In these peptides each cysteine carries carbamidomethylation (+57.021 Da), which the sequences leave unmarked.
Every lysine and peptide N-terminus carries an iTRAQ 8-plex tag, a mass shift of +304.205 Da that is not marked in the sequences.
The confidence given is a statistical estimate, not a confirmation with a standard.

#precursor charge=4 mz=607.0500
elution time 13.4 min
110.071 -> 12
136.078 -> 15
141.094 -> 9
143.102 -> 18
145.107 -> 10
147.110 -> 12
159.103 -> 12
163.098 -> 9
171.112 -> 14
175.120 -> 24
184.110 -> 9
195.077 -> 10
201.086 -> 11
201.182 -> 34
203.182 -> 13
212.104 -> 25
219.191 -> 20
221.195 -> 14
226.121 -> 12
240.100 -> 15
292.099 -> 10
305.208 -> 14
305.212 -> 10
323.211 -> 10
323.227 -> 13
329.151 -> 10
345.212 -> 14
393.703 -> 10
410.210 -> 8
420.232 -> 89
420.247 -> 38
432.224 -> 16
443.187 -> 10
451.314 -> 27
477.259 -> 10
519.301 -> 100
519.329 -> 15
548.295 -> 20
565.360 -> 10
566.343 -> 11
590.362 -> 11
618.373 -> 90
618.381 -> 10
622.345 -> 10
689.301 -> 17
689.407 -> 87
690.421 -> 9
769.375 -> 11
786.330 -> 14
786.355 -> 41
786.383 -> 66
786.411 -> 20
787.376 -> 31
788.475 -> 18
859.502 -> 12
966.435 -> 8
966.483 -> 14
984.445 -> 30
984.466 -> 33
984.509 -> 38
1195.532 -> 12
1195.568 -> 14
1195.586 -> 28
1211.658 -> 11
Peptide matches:
* DVVAVAEQNPNPTPQEQER [99%]
PTMs: only the fixed ones | Elemental formula: C95[13C]7H165N30[15N]O37 | Theoretical neutral mass: 2424.2188 Da | Precursor error: -19.7 ppm | Bond coverage: 11 of 18 | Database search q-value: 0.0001 | Neutral mass: 2424.171 Da | Order taken from the database: E7-N9, P10-N11, P12-T13, P14-E16, Q17-E18
Interpreted peaks: VA internal 171.112, y1 175.120, AE internal 201.086, NP internal 212.104, intact tag 305.212, b1 420.232, y3 432.224, AEQN internal 443.187, b2 519.301, b3 618.373, b4 689.407, y6 786.383, b5 788.475, b6 859.502, y8-H2O 966.483, y8 984.466, y10 1195.568

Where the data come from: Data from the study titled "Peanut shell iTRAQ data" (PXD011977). Taxon: Arachis hypogaea. Conditions of this sample: run type: fraction series; material: shell; extract: high-pH reversed-phase peptide fraction; itraq channels: mixed treatment conditions. The protein sample was treated with trypsin for digestion. Spectra were acquired on TripleTOF 5600.